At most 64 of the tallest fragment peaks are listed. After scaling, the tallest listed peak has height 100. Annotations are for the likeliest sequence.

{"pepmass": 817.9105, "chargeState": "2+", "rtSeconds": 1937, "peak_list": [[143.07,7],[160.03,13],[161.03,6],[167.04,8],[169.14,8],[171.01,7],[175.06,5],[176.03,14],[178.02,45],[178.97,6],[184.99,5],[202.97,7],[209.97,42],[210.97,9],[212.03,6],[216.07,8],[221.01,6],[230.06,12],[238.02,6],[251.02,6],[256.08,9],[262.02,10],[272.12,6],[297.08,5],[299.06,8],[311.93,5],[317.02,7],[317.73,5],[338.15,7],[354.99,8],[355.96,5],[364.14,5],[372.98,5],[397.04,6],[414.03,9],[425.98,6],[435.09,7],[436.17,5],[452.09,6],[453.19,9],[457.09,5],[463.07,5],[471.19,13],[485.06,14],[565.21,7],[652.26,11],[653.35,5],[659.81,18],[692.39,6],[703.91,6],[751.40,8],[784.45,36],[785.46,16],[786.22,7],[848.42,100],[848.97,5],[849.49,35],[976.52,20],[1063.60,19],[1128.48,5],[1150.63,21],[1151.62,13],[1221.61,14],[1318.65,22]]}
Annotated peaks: 175.06 = y1; 230.06 = b2; 299.06 = b3-H2O; 317.02 = b3; 338.15 = y2; 414.03 = b4; 435.09 = y3-NH3; 452.09 = y3; 457.09 = a5; 485.06 = b5; 565.21 = y4; 652.26 = y5; 653.35 = y5 iso1; 659.81 = y12 2+; 751.40 = y6; 848.42 = y7; 976.52 = y8; 1063.60 = y9; 1150.63 = y10; 1151.62 = y10 iso1; 1221.61 = y11; 1318.65 = y12
Sequence: (+57.02)-GDSPASSKPVSINYR
How sure: 0.65
Close rivals: GD(+57.02)SPASSKPVSINYR (0.05)
The doubt is over which residue is modified.
Precursor neutral mass: 1633.806 Da

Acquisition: Proteins were subjected to digestion with trypsin. MS2 fragmentation method: HCD. Fragment masses are of low resolution, good to about 0.5 m/z.